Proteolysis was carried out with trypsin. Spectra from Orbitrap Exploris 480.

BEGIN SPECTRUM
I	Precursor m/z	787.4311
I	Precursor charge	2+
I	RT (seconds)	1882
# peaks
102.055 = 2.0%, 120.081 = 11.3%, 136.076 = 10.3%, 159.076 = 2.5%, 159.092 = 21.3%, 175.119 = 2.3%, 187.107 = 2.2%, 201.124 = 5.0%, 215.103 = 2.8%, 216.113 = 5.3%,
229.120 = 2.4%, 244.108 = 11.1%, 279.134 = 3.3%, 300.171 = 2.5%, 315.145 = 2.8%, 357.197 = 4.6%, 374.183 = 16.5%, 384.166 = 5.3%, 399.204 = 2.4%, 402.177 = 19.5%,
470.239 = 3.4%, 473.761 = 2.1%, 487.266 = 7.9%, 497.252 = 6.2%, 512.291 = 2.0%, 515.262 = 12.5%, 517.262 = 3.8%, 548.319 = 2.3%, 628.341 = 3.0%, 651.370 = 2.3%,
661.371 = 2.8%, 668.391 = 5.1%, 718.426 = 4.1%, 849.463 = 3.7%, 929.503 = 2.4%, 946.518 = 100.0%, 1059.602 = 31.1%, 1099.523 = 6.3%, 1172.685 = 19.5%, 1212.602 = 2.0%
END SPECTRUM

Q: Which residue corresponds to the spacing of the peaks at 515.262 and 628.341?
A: The difference is 113.079, which corresponds to leucine or isoleucine (L/I), residue mass 113.084.

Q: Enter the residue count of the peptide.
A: 14 residues long.

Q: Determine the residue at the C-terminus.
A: Tyrosine, i.e. Y.

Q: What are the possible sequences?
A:
1. SAGWIIPMGILRPY [0.99]

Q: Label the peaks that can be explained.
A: 136.076 -> imm. Y, 159.076 -> b2+, 159.092 -> imm. W, 216.113 -> int(GW-CO), 244.108 -> int(GW), 279.134 -> y2+, 300.171 -> int(WI), 315.145 -> int(AGW), 374.183 -> a4+, 384.166 -> b4-H2O+, 399.204 -> int(IPMG), 402.177 -> b4+, 473.761 -> y8++, 487.266 -> a5+, 497.252 -> b5-H2O+, 512.291 -> int(PMGIL), 515.262 -> b5+, 548.319 -> y4+, 628.341 -> b6+, 668.391 -> int(PMGILR), 718.426 -> y6+, 849.463 -> y7+, 946.518 -> y8+, 1059.602 -> y9+, 1172.685 -> y10+

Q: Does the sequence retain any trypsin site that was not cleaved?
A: Missed cleavages: none.